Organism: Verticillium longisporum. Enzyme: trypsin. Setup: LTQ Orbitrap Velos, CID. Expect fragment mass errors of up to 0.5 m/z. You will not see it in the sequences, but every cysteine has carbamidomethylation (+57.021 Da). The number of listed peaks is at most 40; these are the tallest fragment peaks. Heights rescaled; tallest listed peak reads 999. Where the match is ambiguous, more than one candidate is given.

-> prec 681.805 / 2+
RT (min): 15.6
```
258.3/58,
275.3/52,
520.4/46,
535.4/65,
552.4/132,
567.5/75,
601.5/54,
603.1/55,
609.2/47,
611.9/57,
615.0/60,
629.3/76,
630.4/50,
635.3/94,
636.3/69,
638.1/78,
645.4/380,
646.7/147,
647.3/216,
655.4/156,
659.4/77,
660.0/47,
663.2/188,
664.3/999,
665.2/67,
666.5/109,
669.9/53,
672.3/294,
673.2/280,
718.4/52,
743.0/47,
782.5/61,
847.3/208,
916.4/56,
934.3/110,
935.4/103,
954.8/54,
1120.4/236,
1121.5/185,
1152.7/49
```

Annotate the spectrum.
- 275.3: y2
- 603.1: b6
- 645.4: y6
- 718.4: b7
- 847.3: y8
- 934.3: y9
- 1120.4: y11
- 1121.5: y11 iso1

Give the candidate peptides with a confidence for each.
LEGESSDPTGDQK, firm, 99%

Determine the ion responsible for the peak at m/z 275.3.
At m/z 275.3 the ion is y2, which denotes the last 2 residues (QK), charge 1+.

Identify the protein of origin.
Thiamine pyrimidine synthase (HYQ45_016321, A0A8I3AJB3), residues 694 to 706 (not unique: other genes encoding it, 3).

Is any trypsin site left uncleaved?
None were missed.

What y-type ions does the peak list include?
y2, y6, y8, y9 and y11.